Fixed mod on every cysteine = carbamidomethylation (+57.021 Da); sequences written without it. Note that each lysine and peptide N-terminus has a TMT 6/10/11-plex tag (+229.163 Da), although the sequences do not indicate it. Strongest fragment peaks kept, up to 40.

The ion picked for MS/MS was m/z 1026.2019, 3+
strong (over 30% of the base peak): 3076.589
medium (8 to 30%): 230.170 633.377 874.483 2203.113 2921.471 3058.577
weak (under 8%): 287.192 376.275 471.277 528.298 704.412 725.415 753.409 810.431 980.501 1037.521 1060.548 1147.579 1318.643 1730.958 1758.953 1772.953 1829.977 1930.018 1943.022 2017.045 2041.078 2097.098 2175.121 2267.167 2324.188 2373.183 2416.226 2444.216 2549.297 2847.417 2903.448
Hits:
1. GPSGPQGP(+15.99)GGPP(+15.99)GPKGNSGEP(+15.99)GAP(+15.99)GSK: 0.70
Measured neutral mass: 3075.584 Da
Fragment assignments: 3076.589 is parent, 633.377 is y4, 874.483 is y7, 2203.113 is b20, 230.170 is cleaved tag, 1037.521 is b10, 2267.167 is y20, 2324.188 is y21, 2444.216 is b23, 753.409 is b6, 810.431 is b7, 2175.121 is a20, 1758.953 is b15, 528.298 is b4, 1930.018 is b17, 1772.953 is y14, 2097.098 is y18, 1943.022 is y16, 471.277 is b3, 2017.045 is b18, 980.501 is b9, 2416.226 is a23, 376.275 is y1, 287.192 is b1, 1147.579 is y10, 1318.643 is y12, 2373.183 is b22, 704.412 is y5, 1060.548 is y9, 2549.297 is y23, 725.415 is a6, 1730.958 is a15, 1829.977 is y15

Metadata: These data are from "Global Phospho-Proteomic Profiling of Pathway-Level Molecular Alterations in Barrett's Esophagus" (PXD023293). Biological source: Homo sapiens. Sample details: material: esophageal biopsy; multiplexed: Barrett's esophagus, paired adjacent normal and non-Barrett's control biopsies. The protease here was trypsin. MS instrument: Q Exactive HF-X. Where isotope peaks gave a fragment's charge, it was converted to its singly charged m/z.